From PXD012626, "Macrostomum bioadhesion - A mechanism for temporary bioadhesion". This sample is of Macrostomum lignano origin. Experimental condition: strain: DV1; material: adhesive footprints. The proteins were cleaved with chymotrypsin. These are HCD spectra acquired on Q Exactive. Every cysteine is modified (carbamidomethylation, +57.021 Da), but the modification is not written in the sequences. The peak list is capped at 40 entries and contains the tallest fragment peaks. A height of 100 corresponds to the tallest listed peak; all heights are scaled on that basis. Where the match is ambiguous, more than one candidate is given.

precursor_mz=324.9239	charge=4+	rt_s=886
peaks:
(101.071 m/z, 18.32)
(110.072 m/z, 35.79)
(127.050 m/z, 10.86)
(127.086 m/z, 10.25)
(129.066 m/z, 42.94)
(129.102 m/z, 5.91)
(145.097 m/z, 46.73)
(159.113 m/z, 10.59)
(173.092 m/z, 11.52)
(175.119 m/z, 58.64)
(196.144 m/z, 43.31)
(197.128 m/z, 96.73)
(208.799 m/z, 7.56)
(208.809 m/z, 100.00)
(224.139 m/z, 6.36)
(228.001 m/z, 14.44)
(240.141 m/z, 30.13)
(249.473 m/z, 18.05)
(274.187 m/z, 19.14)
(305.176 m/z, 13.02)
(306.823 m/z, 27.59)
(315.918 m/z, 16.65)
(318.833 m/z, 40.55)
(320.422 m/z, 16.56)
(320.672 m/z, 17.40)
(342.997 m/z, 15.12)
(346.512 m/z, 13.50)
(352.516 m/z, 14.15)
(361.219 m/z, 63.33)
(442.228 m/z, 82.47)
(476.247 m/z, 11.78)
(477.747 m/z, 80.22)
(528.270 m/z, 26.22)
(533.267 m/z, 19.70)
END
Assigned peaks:
mz,ion
101.071,a1
110.072,imm H
129.066,int(AG)
145.097,int(TA-CO)
173.092,int(TA)
175.119,y1
224.139,b2-H2O
274.187,y2
305.176,b6-H2O^2
318.833,y9^3
320.422,p-H2O^4
320.672,p-NH3^4
352.516,y10^3
361.219,y3
442.228,y8^2
476.247,y4
477.747,y9^2
528.270,y10^2
533.267,y5
Candidate: QITAGRHGDSVR (99%)
Calculated mass: 1295.6694 Da
Intensity explained: 60%
Bonds covered: 8 of 11
From protein: Keratin, type II cytoskeletal 1 (KRT1, P04264)
Neutral mass: 1295.666 Da
Residues the ladder does not order: Q1-I2, G5-H7